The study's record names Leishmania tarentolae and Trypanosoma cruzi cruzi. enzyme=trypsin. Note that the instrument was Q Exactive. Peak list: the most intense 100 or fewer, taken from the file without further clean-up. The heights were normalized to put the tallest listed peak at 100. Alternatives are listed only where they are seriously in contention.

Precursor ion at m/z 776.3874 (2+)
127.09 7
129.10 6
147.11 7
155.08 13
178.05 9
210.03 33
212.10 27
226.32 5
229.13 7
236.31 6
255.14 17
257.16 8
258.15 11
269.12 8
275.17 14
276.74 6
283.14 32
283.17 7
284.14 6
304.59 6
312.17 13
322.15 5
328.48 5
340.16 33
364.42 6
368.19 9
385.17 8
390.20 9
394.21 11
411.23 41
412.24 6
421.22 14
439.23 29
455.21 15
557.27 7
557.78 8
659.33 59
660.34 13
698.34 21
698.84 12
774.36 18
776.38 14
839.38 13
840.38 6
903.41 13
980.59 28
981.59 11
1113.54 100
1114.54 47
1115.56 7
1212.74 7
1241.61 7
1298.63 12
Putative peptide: VGPGGAPIEDPTADQK
Posterior probability: 99%
Chemical formula: C66H106N18O25; Monoisotopic mass: 1550.7577 Da; Precursor mass error: +1.7 ppm; Matched intensity: 63%; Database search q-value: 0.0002; Observed mass: 1550.760 Da; Residues the ladder does not order: V1-G2, P7-I8, P11-A13
Fragment annotation: 1113.54 -> y10, 659.33 -> y6, 411.23 -> a6, 283.14 -> internal PGGA, 439.23 -> b6, 212.10 -> internal GPG, 698.34 -> y14^2, 774.36 -> y7, 455.21 -> internal PIED, 421.22 -> b6-H2O, 275.17 -> y2, 660.34 -> y6 isotope, 903.41 -> y8, 155.08 -> internal GP, 698.84 -> y14^2 isotope, 1298.63 -> y13, 258.15 -> y2-NH3, 390.20 -> y3, 368.19 -> b5, 385.17 -> internal DPTA, 269.12 -> internal GPGG, 257.16 -> y2-H2O, 557.78 -> y10^2 isotope, 147.11 -> y1, 557.27 -> y10^2, 1241.61 -> y12, 127.09 -> internal GP-CO, 412.24 -> a6 isotope, 129.10 -> a2